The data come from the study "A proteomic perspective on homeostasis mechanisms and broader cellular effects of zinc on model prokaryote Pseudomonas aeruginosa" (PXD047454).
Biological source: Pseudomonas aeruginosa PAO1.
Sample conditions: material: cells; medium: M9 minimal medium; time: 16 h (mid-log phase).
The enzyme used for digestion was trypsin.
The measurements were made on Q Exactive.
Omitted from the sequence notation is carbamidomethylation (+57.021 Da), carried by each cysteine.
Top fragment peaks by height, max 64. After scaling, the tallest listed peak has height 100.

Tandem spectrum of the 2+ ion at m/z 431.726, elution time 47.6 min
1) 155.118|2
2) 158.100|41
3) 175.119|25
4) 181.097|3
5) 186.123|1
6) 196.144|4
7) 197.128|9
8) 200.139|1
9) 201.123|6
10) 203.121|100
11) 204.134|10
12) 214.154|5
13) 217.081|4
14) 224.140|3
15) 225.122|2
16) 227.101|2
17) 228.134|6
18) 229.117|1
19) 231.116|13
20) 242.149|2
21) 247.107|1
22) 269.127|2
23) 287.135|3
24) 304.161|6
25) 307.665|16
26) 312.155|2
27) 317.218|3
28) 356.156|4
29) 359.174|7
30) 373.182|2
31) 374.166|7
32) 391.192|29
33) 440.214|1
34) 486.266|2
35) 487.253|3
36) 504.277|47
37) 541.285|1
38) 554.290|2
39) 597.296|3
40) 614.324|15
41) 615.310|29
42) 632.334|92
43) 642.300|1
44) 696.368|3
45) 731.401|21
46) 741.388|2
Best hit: MVQLSER
Posterior probability: 99%
Elemental formula: C35H63N11O12S; Calculated mass: 861.4378 Da; Intensity explained: 81%; Bonds covered: 6 of 6; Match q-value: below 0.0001; Source protein: Nucleoside diphosphate kinase (ndk, Q59636); Location: 39-45; Organism: Pseudomonas aeruginosa; Measured neutral mass: 861.437 Da; Residues whose order the peaks leave open: none
Explained peaks:
1) 155.118|2 unknown
2) 158.100|41 unknown
3) 175.119|25 y(1)+
4) 181.097|3 unknown
5) 186.123|1 unknown
6) 196.144|4 unknown
7) 197.128|9 unknown
8) 200.139|1 int. VQ-CO
9) 201.123|6 int. LS
10) 203.121|100 a(2)+
11) 204.134|10 unknown
12) 214.154|5 int. QL-CO
13) 217.081|4 int. SE
14) 224.140|3 unknown
15) 225.122|2 unknown
16) 227.101|2 unknown
17) 228.134|6 int. VQ
18) 229.117|1 unknown
19) 231.116|13 b(2)+
20) 242.149|2 int. QL
21) 247.107|1 unknown
22) 269.127|2 unknown
23) 287.135|3 y(2)-NH3+
24) 304.161|6 y(2)+
25) 307.665|16 y(5)-H2O++
26) 312.155|2 unknown
27) 317.218|3 unknown
28) 356.156|4 unknown
29) 359.174|7 b(3)+
30) 373.182|2 y(3)-H2O+
31) 374.166|7 y(3)-NH3+
32) 391.192|29 y(3)+
33) 440.214|1 unknown
34) 486.266|2 y(4)-H2O+
35) 487.253|3 y(4)-NH3+
36) 504.277|47 y(4)+
37) 541.285|1 b(5)-H2O+
38) 554.290|2 unknown
39) 597.296|3 unknown
40) 614.324|15 y(5)-H2O+
41) 615.310|29 y(5)-NH3+
42) 632.334|92 y(5)+
43) 642.300|1 unknown
44) 696.368|3 unknown
45) 731.401|21 y(6)+
46) 741.388|2 unknown